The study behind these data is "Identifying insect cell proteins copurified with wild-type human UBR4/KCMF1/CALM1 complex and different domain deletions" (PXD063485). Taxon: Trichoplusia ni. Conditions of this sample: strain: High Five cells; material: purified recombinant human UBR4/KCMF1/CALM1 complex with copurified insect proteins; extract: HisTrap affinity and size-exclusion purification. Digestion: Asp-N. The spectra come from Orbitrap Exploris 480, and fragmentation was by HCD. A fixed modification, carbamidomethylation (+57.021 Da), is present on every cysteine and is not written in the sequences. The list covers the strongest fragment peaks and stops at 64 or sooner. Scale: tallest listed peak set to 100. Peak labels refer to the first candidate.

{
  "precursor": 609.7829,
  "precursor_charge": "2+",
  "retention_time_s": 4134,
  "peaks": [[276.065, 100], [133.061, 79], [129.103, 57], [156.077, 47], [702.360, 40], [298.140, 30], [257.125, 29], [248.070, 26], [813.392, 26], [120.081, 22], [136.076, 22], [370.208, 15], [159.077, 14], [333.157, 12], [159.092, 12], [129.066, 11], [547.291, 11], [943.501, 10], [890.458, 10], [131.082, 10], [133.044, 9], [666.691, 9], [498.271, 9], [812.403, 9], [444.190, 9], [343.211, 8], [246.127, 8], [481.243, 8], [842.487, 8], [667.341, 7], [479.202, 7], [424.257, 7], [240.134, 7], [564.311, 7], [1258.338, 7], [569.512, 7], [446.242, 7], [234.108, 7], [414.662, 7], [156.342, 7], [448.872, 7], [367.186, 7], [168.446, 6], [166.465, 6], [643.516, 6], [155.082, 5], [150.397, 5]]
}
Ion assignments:
  156.077 y1
  257.125 y2
  370.208 y3
  498.271 y4
  702.360 y6
  943.501 y8
  276.065 b2
  481.243 y4-NH3
  812.403 y7-H2O
  813.392 y7-NH3
  248.070 a2
  333.157 QGF internal
  446.242 LQGF internal
  120.081 immonium F
  133.044 immonium C(cam)
Sequence: DCLQGFQLTH 99%
Mods: only the fixed ones
Elemental formula: C52H79N15O17S
Theoretical neutral mass: 1217.5499 Da
Mass error: +1.1 ppm
Intensity explained: 47%
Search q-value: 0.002
Neutral mass: 1217.551 Da
Termini: one end was not made by the enzyme